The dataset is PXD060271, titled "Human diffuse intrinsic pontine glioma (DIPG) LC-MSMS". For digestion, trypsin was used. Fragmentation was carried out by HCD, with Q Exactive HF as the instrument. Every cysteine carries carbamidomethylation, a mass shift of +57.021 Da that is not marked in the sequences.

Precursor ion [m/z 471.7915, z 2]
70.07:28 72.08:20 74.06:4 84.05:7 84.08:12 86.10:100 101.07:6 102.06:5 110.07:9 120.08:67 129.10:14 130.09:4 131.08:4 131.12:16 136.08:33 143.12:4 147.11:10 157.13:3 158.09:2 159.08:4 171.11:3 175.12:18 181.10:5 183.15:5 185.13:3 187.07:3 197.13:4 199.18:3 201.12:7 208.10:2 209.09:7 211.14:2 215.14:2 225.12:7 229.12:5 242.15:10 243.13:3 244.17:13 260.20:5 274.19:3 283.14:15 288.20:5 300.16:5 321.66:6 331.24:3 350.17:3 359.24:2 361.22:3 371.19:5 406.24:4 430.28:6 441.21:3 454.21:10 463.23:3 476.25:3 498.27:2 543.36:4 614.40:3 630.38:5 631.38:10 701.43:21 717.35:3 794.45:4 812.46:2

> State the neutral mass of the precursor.
First m/z − 1.00728, then × 2: 941.568 Da.

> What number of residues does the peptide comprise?
A total of 9 residues.

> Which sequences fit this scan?
LQSALAAIR
Estimated confidence: 0.99

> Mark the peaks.
84.05 Q-17 immonium, 86.10 L/I immonium, 101.07 Q immonium, 158.09 y1-17, 175.12 y1, 225.12 b2-17, 242.15 b2, 288.20 y2, 359.24 y3, 406.24 y8-18^2+, 430.28 y4, 543.36 y5, 614.40 y6, 701.43 y7, 812.46 y8-17

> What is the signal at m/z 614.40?
Ion: y6. m/z: 614.40. Corresponds to the last 6 residues (ALAAIR), charge 1+.